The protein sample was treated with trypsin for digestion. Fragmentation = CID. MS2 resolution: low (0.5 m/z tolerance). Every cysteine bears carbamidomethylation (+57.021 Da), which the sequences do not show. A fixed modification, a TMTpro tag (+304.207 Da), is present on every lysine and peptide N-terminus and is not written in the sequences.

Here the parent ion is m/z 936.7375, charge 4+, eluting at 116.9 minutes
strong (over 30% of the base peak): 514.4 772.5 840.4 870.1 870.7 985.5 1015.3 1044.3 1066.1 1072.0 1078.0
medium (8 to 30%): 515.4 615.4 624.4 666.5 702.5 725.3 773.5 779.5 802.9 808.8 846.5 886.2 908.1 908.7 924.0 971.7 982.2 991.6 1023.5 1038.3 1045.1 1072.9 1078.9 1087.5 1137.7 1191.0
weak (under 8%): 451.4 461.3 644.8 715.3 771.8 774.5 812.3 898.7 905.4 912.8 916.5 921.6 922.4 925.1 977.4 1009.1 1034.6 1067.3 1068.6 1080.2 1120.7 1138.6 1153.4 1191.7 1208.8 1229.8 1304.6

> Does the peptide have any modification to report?
No modifications to list.

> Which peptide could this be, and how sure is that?
1) EHEKDPEMLVDLQYSLANSYASTPELR	0.99

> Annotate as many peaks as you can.
b21 3+ 1015.3
b23 3+ or b13-H2O 2+ 1078.0
b17 3+ 870.1
b22 3+ 1044.3
y4 514.4
b18 3+ 908.1
b20 3+ 991.6
y6 702.5
b5 2+ 624.4
b26 3+ 1191.0
b15 3+ 808.8
y5 615.4
b13 3+ 725.3
b14 3+ 779.5
b16 3+ 846.5
y10 1137.7
y9 1023.5
b13 2+ 1087.5
y4 13C 515.4
b5-H2O 1229.8
y11 1208.8
y10 13C 1138.6

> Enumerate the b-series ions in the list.
b5, b13, b14, b15, b16, b17, b18, b20, b21, b22 and b26.

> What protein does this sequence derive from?
Dedicator of cytokinesis protein 10 (DOCK10, Q96BY6), residues 1673 to 1699.

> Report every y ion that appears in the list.
y4, y5, y6, y9, y10 and y11.